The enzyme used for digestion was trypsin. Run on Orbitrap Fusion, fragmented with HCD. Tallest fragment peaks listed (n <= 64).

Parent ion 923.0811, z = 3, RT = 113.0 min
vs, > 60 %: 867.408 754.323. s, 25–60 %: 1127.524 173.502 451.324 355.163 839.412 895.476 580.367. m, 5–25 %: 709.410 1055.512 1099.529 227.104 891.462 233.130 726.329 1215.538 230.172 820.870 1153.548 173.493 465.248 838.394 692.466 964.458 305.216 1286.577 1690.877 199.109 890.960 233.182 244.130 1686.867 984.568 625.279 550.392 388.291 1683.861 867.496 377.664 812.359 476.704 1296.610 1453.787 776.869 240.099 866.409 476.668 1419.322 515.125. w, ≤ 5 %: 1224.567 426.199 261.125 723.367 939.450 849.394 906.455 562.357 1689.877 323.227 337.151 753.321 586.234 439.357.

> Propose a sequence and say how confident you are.
[+304.2071]-C[+57.0215]C[+57.0215]ELPYPEQAC[+57.0215]C[+57.0215]GEEEK[+304.2071] [very strong, 99%]

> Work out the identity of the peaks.
199.109 = int(PE-CO), 227.104 = int(PE), 233.130 = int(PY-CO), 261.125 = int(PY), 305.216 = cleaved tag, 337.151 = int(PEQ-H2O), 355.163 = int(PEQ), 426.199 = int(PEQA), 451.324 = y1, 465.248 = b1, 562.357 = y2-H2O, 580.367 = y2, 586.234 = int(PEQAC[+57.0215]), 625.279 = b2, 709.410 = y3, 726.329 = a3, 754.323 = b3, 812.359 = y11-NH3^2, 820.870 = y11^2, 839.412 = a4, 849.394 = b4-H2O, 867.408 = b4, 895.476 = y5, 964.458 = b5, 1055.512 = y6, 1099.529 = a6, 1127.524 = b6, 1215.538 = y7, 1286.577 = y8
Likely co-fragmented peptide: [+304.2071]-SMAEDTVDAAVK[+304.2071] (2+, m/z 923.00): 550.392 = y2, 692.466 = y4, 723.367 = b4, 838.394 = b5, 939.450 = b6, 1153.548 = b8